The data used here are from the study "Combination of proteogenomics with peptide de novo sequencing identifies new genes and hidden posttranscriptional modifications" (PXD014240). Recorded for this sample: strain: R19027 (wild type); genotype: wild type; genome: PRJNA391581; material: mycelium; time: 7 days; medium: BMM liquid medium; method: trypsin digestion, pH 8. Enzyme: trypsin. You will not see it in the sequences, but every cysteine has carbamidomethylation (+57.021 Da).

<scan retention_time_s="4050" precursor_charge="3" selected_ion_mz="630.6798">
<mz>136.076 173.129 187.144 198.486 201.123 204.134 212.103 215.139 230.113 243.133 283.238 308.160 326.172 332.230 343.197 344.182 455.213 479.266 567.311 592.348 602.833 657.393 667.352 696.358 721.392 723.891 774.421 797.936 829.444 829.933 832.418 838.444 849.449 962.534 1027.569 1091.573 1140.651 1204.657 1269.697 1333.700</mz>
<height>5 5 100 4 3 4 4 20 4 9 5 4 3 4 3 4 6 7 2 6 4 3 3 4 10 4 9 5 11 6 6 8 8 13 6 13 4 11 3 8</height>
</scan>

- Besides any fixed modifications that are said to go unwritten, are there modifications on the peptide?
  Yes, record oxidation on M13.

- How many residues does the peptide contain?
  16 residues long.

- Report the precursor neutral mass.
  That works out to 1889.018 Da: (m/z − 1.00728) × 3.

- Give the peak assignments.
    204.134 y2 +GK
  332.230 y3 +K
  479.266 y4 +M(+15.99)
  592.348 y5 +I
  721.392 y6 +E
  849.449 y7 +Q
  962.534 y8 +L
  1091.573 y9 +E
  1204.657 y10 +L
  602.833 y10++
  1333.700 y11 +E
  667.352 y11++
  723.891 y12++ +L
  774.421 y13++ +T
  838.444 y14++ +Q
  215.139 b2 +TI
  343.197 b3 +Q
  657.393 y6-CH4SO
  832.418 y7-NH3
  1269.697 y11-CH4SO
  829.444 y14-H2O++
  829.933 y14-NH3++
  326.172 b3-NH3
  187.144 a2
  212.103 int(QT-H2O)
  230.113 int(QT)
  243.133 int(LE)
  344.182 int(TLE)

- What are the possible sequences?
  TIQTLELELQEIM(+15.99)KGK
ID confidence: 99%

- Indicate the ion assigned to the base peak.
  m/z 187.144 is due to a2, that is, the first 2 residues (TI), charge 1+, minus CO.

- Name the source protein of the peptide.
  glutamine--fructose-6-phosphate transaminase (isomerizing) (SMACR_00314, A0A8S9A5X9), residues 323 to 338.

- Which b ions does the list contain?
  b2 and b3.